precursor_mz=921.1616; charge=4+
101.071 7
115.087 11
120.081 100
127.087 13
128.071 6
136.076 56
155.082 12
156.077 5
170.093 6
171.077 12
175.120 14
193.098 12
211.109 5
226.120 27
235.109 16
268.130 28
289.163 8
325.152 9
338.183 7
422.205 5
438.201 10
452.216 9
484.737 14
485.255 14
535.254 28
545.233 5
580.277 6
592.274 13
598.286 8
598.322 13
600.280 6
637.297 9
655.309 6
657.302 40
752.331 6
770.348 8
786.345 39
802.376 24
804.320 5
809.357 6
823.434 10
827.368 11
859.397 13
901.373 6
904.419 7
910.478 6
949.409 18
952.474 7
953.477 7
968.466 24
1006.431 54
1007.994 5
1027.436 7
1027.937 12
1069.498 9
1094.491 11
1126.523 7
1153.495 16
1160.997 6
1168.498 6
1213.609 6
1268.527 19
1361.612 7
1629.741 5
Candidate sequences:
- GSQGSQGPAGPP[Oxidation]GP[Oxidation]PGPP[Oxidation]GP[Oxidation]PGPSGGGYDFGYEGDFYR - less likely, 10%
- GSQGSQGPAGPP[Oxidation]GP[Oxidation]PGP[Oxidation]PGPP[Oxidation]GPSGGGYDFGYEGDFYR - less likely, 10%
- GSQGSQGPAGPP[Oxidation]GPP[Oxidation]GP[Oxidation]PGP[Oxidation]PGPSGGGYDFGYEGDFYR - less likely, 10%
The doubt is over which residue is modified.
Observed mass: 3680.617 Da
Peak annotations (best match): 101.071 imm Q, 120.081 imm F, 127.087 GP-CO internal, 136.076 imm Y, 155.082 GP internal, 171.077 P[Oxidation]G internal, 175.120 y1, 211.109 PP[Oxidation] internal, 226.120 GPA internal, 268.130 GPP[Oxidation] internal, 325.152 GPP[Oxidation]G internal, 338.183 y2, 422.205 PGPP[Oxidation]G internal, 438.201 P[Oxidation]GP[Oxidation]PG internal, 452.216 P[Oxidation]PGPS internal, 485.255 y3, 535.254 PP[Oxidation]GP[Oxidation]PG internal, 545.233 b6, 600.280 y4, 657.302 y5, 752.331 b9-H2O, 770.348 b9, 786.345 y6, 809.357 b10-H2O, 827.368 b10, 949.409 y7, 1006.431 y8, 1027.436 y19^2, 1027.937 y19^2 isotope, 1094.491 b13, 1153.495 y9, 1160.997 y22^2, 1268.527 y10, 1361.612 b16

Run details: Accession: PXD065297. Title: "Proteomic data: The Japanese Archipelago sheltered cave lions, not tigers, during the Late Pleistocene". Sample details: organism: Panthera leo; material: bone; setting: modern museum specimen; extract: ammonium bicarbonate extraction, trypsin digestion. Enzyme used for proteolysis: trypsin. The instrument in this experiment was Orbitrap Exploris 480; ions were fragmented by HCD.